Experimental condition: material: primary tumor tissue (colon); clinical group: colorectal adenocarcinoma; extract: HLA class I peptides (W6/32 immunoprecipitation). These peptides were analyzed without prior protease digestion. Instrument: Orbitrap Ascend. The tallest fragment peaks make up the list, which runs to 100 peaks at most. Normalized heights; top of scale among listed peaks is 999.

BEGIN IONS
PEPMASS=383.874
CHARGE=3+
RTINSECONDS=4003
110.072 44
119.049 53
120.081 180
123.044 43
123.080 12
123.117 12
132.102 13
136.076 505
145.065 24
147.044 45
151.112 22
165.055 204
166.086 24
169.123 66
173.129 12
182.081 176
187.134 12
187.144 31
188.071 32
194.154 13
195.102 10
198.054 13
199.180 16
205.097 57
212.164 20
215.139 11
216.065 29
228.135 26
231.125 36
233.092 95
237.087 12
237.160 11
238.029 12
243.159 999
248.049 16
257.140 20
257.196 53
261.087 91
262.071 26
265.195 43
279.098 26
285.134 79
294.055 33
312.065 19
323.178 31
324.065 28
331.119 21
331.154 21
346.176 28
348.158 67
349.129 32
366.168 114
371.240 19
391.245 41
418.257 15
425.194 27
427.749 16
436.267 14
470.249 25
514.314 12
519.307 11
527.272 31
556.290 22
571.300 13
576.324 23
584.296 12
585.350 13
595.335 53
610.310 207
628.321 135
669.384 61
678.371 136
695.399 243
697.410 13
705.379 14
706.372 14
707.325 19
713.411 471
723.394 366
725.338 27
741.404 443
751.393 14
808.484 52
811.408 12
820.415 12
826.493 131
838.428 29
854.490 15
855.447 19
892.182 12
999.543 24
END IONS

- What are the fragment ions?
  136.076 -> immonium Y; 713.411 -> a7; 741.404 -> b7; 723.394 -> b7-H2O; 610.310 -> b6-H2O; 120.081 -> immonium F; 182.081 -> y1; 628.321 -> b6; 826.493 -> a8; 110.072 -> immonium H; 527.272 -> b5; 279.098 -> y2-NH3; 470.249 -> b4; 427.749 -> b8++; 854.490 -> b8

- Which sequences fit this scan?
  GKHFGTILNY
Assignment confidence: confident, 99%

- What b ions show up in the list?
  b4, b5, b6, b7 and b8.